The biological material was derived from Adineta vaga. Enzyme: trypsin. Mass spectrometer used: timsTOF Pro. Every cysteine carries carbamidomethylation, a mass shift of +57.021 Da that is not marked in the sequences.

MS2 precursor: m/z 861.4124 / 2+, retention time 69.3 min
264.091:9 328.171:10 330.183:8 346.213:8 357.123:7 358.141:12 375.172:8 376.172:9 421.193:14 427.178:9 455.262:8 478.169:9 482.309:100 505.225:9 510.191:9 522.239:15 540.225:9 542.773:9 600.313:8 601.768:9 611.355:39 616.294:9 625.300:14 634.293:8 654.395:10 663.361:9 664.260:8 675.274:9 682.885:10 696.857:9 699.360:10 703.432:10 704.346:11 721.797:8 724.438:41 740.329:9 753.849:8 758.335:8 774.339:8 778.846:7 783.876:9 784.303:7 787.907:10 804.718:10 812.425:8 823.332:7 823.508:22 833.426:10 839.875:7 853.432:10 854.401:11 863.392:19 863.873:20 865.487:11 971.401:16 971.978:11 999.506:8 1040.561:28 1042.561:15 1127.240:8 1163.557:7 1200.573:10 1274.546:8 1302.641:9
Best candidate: FCLTCGCVIEPPLR
Confidence: confident
Calculated mass: 1720.8099 Da
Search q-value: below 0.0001
Observed mass: 1720.810 Da
Assignments: {"y4": 482.309, "y5": 611.355, "y6": 724.438, "y7": 823.508, "y9": 1040.561, "b3": 421.193, "b4": 522.239, "y12-NH3 2+": 699.360, "b5-H2O": 664.260, "internal CLT": 375.172}